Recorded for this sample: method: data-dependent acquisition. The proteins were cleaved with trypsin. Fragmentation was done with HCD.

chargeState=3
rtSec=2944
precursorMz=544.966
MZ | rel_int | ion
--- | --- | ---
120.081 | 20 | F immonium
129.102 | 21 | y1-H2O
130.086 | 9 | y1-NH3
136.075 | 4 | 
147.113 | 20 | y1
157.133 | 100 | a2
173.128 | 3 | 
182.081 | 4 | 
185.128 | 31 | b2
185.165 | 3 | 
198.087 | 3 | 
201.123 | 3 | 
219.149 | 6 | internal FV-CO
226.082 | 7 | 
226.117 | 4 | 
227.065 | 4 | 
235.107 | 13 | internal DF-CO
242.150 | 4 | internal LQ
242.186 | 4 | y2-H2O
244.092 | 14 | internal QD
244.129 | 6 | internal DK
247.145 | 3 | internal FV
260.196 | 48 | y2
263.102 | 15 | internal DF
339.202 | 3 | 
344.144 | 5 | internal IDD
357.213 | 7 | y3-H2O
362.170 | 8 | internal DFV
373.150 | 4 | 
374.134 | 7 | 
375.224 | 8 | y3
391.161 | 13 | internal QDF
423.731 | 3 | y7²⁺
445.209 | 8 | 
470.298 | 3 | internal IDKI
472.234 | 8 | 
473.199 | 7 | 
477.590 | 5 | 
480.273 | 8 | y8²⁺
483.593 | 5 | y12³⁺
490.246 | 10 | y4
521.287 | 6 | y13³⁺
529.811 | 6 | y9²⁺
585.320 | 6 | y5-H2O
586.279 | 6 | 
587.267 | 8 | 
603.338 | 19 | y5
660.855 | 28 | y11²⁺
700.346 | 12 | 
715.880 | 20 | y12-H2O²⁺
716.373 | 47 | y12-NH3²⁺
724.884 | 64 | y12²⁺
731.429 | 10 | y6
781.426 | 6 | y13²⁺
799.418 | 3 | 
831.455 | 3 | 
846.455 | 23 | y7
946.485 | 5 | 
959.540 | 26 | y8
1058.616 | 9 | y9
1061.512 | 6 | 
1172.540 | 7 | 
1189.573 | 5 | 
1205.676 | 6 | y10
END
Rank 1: ALQDFVIDKIDDLK (firm)
Modifications: none
Elemental formula: C74H121N17O24
Share of listed intensity explained: 83%
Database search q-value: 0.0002
Order not shown by the fragments: none